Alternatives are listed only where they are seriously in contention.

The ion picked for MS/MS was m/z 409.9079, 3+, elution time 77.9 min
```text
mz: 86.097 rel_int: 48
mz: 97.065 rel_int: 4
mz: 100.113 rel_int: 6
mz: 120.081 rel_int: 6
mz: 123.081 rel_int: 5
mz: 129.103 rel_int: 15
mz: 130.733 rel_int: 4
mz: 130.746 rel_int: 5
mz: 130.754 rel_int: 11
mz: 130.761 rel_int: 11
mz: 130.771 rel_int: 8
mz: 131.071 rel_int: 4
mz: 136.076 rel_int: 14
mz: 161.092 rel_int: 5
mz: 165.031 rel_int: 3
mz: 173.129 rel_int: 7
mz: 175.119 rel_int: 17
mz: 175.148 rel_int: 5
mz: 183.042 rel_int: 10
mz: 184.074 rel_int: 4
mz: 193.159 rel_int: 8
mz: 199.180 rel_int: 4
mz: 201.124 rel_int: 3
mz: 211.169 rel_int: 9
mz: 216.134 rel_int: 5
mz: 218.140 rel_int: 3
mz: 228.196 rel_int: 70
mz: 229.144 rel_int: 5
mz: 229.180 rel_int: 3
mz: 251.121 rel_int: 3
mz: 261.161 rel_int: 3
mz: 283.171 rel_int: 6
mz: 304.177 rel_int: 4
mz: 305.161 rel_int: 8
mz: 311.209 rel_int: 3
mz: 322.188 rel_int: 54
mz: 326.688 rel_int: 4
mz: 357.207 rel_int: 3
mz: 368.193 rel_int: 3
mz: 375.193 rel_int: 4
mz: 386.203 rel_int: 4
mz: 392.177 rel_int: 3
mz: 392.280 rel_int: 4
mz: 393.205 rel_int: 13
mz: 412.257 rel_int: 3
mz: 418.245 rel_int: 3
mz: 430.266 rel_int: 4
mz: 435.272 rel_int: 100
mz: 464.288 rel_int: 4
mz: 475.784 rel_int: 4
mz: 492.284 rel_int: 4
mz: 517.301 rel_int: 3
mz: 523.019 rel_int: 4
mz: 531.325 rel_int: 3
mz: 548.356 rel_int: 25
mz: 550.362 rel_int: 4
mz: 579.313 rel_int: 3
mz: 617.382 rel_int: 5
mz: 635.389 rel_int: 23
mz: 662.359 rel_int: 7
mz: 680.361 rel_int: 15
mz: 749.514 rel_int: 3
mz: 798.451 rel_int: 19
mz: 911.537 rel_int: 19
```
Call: TSKLYSLLFR (0.99)
Modifications: none
Elemental formula: C58H94N14O15
Theoretical neutral mass: 1226.7023 Da
Precursor error: -0.4 ppm
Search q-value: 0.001
From protein: Cytochrome b-c1 complex subunit 9 (UQCR10, Q9UDW1)
Position in protein: 7-16
Observed mass: 1226.702 Da
Identified fragments: 175.119 y1 +R, 322.188 y2 +F, 435.272 y3 +L, 218.140 y3^2, 548.356 y4 +L, 635.389 y5 +S, 798.451 y6 +Y, 911.537 y7 +L, 430.266 b4, 680.361 b6 +YS, 304.177 y2-18, 305.161 y2-17, 418.245 y3-17, 531.325 y4-17, 617.382 y5-18, 412.257 b4-18, 161.092 a2, 173.129 int SL-28, 201.124 int SL, 216.134 int SK, 261.161 int LF, 492.284 int SKLY, 86.097 imm(L/I), 120.081 imm(F), 136.076 imm(Y)

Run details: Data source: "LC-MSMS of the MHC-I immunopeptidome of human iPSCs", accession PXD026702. Origin (species): Homo sapiens. The sample: strain: Fibro-iPSC; material: cells; treatment: untreated; extract: MHC class I immunoprecipitation (W6/32). The peptides were measured without protease digestion. The mass spectrometer was Q Exactive HF.